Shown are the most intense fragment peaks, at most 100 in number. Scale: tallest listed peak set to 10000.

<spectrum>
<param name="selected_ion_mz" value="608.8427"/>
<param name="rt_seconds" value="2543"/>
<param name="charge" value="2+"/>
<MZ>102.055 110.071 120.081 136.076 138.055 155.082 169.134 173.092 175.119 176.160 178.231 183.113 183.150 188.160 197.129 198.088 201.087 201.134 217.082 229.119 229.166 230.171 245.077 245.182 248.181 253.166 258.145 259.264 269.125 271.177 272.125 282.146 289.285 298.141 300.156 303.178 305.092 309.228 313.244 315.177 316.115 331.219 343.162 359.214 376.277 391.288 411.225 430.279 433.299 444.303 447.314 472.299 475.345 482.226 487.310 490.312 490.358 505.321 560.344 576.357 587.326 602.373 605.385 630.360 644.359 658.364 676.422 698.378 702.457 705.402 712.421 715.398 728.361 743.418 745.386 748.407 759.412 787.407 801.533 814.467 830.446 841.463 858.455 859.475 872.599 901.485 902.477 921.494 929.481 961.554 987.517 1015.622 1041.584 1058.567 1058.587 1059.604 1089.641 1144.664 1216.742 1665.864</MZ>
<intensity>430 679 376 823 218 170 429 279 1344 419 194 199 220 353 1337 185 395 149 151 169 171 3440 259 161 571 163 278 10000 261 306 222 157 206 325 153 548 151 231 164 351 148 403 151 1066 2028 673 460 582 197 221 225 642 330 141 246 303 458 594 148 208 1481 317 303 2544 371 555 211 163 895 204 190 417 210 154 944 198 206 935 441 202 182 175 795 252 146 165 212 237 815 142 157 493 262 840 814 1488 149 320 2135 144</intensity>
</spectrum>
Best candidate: [TMT6plex]-EIN[Deamidated]AEAALR - 0.99
Modifications: a TMT 6/10/11-plex tag on the N-terminus and deamidation on N3 | Formula: C49[13C]4H90N13[15N]O18 | Monoisotopic mass: 1215.6662 Da | Precursor mass error: +3.8 ppm | Intensity explained: 30% | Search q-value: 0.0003 | Source protein: Trehalose-6-phosphate hydrolase (treA, P39795) | Organism: Bacillus subtilis
Annotated peaks:
102.06  immonium E
175.12  y1+
230.17  cleaved tag
271.18  y2-NH3+
272.13  int(AEA)
300.16  int(IN[Deamidated]A)
316.12  int(N[Deamidated]AE)
331.22  a1+
343.16  int(AEAA)
359.21  b1+
430.28  y4+
444.30  a2+
472.30  b2+
587.33  b3+
630.36  y6+
658.36  b4+
728.36  y7-NH3+
745.39  y7+
759.41  a5+
787.41  b5+
901.49  a7+
929.48  b7+

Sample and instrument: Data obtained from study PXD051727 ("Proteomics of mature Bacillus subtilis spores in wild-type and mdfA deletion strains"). Derived from Bacillus subtilis PY79. Sample conditions: strain: PY79; material: mature spores; extract: high pH reversed-phase peptide fraction; fraction: 1. Proteins were subjected to digestion with trypsin. Instrument | Orbitrap Fusion.